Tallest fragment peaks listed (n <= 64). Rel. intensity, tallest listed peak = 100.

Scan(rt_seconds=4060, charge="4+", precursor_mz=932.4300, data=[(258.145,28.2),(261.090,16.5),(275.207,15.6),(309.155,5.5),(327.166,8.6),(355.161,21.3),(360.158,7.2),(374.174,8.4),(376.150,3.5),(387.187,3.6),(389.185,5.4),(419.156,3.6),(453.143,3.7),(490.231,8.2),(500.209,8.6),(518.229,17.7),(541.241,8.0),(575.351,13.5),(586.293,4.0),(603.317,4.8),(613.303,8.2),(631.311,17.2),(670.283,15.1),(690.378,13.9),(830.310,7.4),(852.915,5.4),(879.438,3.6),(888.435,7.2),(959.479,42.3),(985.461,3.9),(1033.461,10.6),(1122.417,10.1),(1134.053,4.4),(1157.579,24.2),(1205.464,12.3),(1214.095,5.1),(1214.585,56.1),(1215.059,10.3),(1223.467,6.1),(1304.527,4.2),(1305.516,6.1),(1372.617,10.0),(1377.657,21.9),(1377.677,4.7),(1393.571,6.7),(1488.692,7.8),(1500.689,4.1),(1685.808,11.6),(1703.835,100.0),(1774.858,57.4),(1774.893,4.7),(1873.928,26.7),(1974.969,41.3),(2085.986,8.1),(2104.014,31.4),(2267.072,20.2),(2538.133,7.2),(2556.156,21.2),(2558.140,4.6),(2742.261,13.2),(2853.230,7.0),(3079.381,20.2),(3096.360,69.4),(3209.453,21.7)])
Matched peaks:
ion	m/z
y2	275.21
y5	575.35
y6	690.38
y9	959.48
y11	1157.58
y12	1214.59
y13	1377.66
y16	1703.84
y17	1774.86
y18	1873.93
y19	1974.97
y20	2104.01
y21	2267.07
y21²⁺	1134.05
y23	2556.16
y24	2742.26
y27	3096.36
y28	3209.45
b3	258.15
b4	389.19
b5	518.23
b6	631.31
b9	985.46
y14-NH3	1488.69
y16-H2O	1685.81
y20-H2O	2085.99
y23-H2O	2538.13
y25-NH3	2853.23
y27-NH3	3079.38
b5-H2O	500.21
b6-H2O	613.30
a5	490.23
a6	603.32
ME internal	261.09
PTQ-H2O internal	309.16
PTQ internal	327.17
PEQ internal	355.16
VME internal	360.16
MEL internal	374.17
EC[+57.0215]Y internal	453.14
PEQW internal	541.24
PEQWE internal	670.28
PEQWEC[+57.0215] internal	830.31
Best match: SAVMELPEQWEC[+57.0215]YETVAPTQYGPTPGDDGKDKK
Assignment confidence: 99%
Chemical formula: C162H244N40O57S2 | Explained intensity: 87% | Bond coverage: 19 of 32 | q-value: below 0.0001 | Protein: CENP-V/GFA domain-containing protein (SMACR_01049, A0A8S8ZWY5) | Protein positions: 132-164 | Species: Sordaria macrospora | Order not fixed by the main ion series: S1-V3, P7-Q9, E11-C12, P18-Q20, P23-T24, P25-D27, G29-D31

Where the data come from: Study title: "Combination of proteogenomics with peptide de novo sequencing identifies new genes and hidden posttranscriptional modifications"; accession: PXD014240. The biological material was derived from Sordaria macrospora. Sample details: strain: R19027 (wild type); genotype: wild type; genome: PRJNA391581; material: mycelium; time: 7 days; medium: BMM liquid medium; method: trypsin digestion, pH 8. Protease for the digest: trypsin.